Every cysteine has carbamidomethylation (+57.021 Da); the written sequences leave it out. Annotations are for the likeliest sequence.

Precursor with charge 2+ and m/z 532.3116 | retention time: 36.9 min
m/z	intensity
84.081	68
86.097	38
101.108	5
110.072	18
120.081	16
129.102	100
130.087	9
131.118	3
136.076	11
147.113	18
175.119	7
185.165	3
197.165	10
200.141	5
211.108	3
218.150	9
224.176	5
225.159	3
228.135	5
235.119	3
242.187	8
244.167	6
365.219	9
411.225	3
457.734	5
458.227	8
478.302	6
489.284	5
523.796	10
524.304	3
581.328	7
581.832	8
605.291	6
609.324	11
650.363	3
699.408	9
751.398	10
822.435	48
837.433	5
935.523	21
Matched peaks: imm. K-NH3 = 84.081 | imm. L/I = 86.097 | a1 = 101.108 | imm. F = 120.081 | y1-H2O = 129.102 | y1-NH3 = 130.087 | y1 = 147.113 | y2-H2O = 200.141 | y2 = 218.150 | b2-H2O = 224.176 | b2-NH3 = 225.159 | b2 = 242.187 | y3 = 365.219 | y4 = 478.302 | prec-NH3++ = 523.796 | b7 = 699.408 | y7 = 751.398 | y8 = 822.435 | y9 = 935.523
Putative peptide: KLAGSELFAK
Confidence: very high
Mods: none
Molecular formula: C49H82N12O14
Precursor mass error: +1.2 ppm
Share of listed intensity explained: 75%
Protein: Zinc finger CCCH domain-containing protein 13 (ZC3H13, Q5T200)
Species: Homo sapiens
Observed mass: 1062.609 Da

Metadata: The biological material was derived from Homo sapiens. Proteolysis: trypsin. Fragment ions were generated by HCD.